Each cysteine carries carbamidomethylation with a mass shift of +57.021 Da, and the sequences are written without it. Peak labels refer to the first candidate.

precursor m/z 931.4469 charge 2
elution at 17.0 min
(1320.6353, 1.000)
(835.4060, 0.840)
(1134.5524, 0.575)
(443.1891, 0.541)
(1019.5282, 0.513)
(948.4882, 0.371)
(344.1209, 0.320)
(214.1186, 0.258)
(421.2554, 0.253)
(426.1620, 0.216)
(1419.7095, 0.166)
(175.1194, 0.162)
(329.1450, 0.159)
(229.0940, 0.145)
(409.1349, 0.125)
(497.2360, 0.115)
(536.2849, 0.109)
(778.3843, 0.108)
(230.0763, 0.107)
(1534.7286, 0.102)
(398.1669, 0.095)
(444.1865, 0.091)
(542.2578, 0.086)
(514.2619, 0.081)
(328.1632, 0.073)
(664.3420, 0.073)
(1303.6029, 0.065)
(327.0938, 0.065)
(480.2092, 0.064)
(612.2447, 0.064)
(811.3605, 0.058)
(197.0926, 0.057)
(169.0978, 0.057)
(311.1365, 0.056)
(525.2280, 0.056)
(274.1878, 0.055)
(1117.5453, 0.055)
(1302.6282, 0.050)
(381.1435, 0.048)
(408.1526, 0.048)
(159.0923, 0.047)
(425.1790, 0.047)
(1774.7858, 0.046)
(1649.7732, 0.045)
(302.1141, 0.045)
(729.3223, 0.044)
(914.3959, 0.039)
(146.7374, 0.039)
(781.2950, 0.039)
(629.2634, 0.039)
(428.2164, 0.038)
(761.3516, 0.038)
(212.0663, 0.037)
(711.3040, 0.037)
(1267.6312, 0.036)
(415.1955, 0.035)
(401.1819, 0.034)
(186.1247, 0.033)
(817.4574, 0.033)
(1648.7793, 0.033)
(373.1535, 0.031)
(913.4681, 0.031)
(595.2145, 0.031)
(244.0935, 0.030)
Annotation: [(175.1194, "y(1)+ +R"), (274.1878, "y(2)+ +V"), (421.2554, "y(3)+ +F"), (536.2849, "y(4)+ +D"), (664.3420, "y(5)+ +Q"), (778.3843, "y(6)+ +N"), (835.4060, "y(7)+ +G"), (948.4882, "y(8)+ +L"), (1019.5282, "y(9)+ +A"), (1134.5524, "y(10)+ +D"), (1320.6353, "y(11)+ +W"), (1419.7095, "y(12)+ +V"), (1534.7286, "y(13)+ +D"), (1648.7793, "y(14)+ +N"), (214.1186, "b(2)+ +VN"), (328.1632, "b(3)+ +N"), (443.1891, "b(4)+ +D"), (542.2578, "b(5)+ +V"), (914.3959, "b(8)+ +WDA"), (761.3516, "y(6)-NH3+"), (1302.6282, "y(11)-H2O+"), (1303.6029, "y(11)-NH3+"), (197.0926, "b(2)-NH3+"), (311.1365, "b(3)-NH3+"), (425.1790, "b(4)-H2O+"), (426.1620, "b(4)-NH3+"), (525.2280, "b(5)-NH3+"), (711.3040, "b(6)-NH3+"), (186.1247, "a(2)+"), (415.1955, "a(4)+"), (514.2619, "a(5)+"), (229.0940, "internal NN"), (230.0763, "internal ND"), (244.0935, "internal QD"), (302.1141, "internal WD"), (329.1450, "internal NDV"), (344.1209, "internal NND"), (373.1535, "internal WDA"), (401.1819, "internal DVW"), (159.0923, "Imm-W"), (1649.7732, "y(14)+ isotope")]
ID: VNNDVWDALGNQDFVR (confidence 0.99)
PTMs: none
Precursor neutral mass: 1860.879 Da
Order not fixed by the main ion series: V1-N2

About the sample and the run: Peptides were generated by digestion with trypsin. Fragment ions were generated by HCD.